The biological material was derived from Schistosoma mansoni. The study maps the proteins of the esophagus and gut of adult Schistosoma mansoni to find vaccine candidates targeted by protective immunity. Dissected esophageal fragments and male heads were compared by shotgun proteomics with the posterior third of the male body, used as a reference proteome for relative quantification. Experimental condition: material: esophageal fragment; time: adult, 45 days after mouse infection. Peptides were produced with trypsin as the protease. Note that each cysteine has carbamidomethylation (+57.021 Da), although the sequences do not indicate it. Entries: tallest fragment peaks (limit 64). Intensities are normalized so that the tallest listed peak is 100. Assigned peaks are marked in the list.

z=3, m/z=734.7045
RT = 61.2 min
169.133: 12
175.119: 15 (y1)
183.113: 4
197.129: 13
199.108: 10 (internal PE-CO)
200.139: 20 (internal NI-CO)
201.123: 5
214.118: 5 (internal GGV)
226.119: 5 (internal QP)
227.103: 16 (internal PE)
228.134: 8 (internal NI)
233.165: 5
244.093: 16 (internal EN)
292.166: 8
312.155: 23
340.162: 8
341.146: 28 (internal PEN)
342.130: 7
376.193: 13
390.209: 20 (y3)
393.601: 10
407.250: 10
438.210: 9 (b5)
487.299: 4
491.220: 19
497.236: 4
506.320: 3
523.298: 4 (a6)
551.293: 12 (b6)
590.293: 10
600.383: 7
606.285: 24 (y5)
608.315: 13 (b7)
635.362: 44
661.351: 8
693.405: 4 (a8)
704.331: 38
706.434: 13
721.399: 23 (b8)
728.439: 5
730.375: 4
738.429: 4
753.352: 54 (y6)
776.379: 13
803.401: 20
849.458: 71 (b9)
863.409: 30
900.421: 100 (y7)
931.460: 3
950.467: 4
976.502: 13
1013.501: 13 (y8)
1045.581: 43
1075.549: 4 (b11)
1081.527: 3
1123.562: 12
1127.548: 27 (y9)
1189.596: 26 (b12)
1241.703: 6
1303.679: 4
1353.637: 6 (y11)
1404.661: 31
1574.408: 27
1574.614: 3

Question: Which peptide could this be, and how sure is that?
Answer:
1. SGGVHLGLQPENIFFTDQSR (firm)
Further peaks fit a co-eluting peptide: RLHVEVPVDPVYKPEDLFVNVDSNR, 4+, precursor 734.89. Ions: 376.193 (y3); 407.250 (b3); 491.220 (y4); 506.320 (b4); 590.293 (y5); 635.362 (b5); 704.331 (y6); 803.401 (y7); 950.467 (y8); 1045.581 (b9); 1241.703 (b11)